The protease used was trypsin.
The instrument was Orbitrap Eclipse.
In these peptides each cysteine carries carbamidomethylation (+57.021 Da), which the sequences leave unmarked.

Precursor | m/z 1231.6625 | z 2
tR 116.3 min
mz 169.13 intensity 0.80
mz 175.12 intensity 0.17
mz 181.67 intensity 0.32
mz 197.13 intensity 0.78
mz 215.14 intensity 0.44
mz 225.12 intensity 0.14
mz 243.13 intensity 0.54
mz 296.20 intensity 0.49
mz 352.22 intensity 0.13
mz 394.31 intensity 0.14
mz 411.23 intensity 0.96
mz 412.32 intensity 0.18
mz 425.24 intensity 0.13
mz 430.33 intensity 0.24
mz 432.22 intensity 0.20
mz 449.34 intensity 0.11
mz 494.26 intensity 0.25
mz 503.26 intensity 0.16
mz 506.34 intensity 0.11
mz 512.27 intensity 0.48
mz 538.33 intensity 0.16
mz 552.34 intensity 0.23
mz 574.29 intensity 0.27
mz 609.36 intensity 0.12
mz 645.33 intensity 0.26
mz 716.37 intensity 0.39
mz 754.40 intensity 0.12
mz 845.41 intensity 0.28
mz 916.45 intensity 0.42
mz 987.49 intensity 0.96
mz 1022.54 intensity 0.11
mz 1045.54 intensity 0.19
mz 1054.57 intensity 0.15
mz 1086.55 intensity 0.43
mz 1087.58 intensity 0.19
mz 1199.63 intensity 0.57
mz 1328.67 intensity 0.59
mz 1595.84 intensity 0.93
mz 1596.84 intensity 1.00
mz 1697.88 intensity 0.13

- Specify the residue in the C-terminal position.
  Arginine (R).

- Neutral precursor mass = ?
  It is 2461.310 Da, since (m/z − 1.00728) × 2 gives that value.

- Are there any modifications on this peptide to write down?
  The answer is no.

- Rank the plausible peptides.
  ELLPVVDTPGIELVAAEAAAAGAER
Match confidence: 99%
Other possibilities: none found

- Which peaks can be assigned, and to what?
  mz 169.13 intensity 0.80 internal PV-CO
mz 175.12 intensity 0.17 y1
mz 181.67 intensity 0.32 unknown
mz 197.13 intensity 0.78 internal PV
mz 215.14 intensity 0.44 a2
mz 225.12 intensity 0.14 b2-H2O
mz 243.13 intensity 0.54 b2
mz 296.20 intensity 0.49 internal PVV
mz 352.22 intensity 0.13 unknown
mz 394.31 intensity 0.14 unknown
mz 411.23 intensity 0.96 internal PVVD
mz 412.32 intensity 0.18 unknown
mz 425.24 intensity 0.13 unknown
mz 430.33 intensity 0.24 unknown
mz 432.22 intensity 0.20 y4
mz 449.34 intensity 0.11 unknown
mz 494.26 intensity 0.25 unknown
mz 503.26 intensity 0.16 y5
mz 506.34 intensity 0.11 unknown
mz 512.27 intensity 0.48 internal PVVDT
mz 538.33 intensity 0.16 unknown
mz 552.34 intensity 0.23 b5
mz 574.29 intensity 0.27 y6
mz 609.36 intensity 0.12 internal PGIELV
mz 645.33 intensity 0.26 y7
mz 716.37 intensity 0.39 y8
mz 754.40 intensity 0.12 unknown
mz 845.41 intensity 0.28 y9
mz 916.45 intensity 0.42 y10
mz 987.49 intensity 0.96 y11
mz 1022.54 intensity 0.11 unknown
mz 1045.54 intensity 0.19 y22-NH3(2+)
mz 1054.57 intensity 0.15 unknown
mz 1086.55 intensity 0.43 y12
mz 1087.58 intensity 0.19 unknown
mz 1199.63 intensity 0.57 y13
mz 1328.67 intensity 0.59 y14
mz 1595.84 intensity 0.93 y17
mz 1596.84 intensity 1.00 y17+i
mz 1697.88 intensity 0.13 unknown

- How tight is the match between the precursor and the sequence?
  The deviation from the calculated m/z of 1231.6605 is +1.6 ppm.

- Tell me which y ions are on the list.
  y1, y4, y5, y6, y7, y8, y9, y10, y11, y12, y13, y14 and y17.

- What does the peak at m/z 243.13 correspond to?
  The m/z 243.13 peak is b2, meaning the first 2 residues (EL), charge 1+.

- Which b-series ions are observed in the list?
  b2 and b5.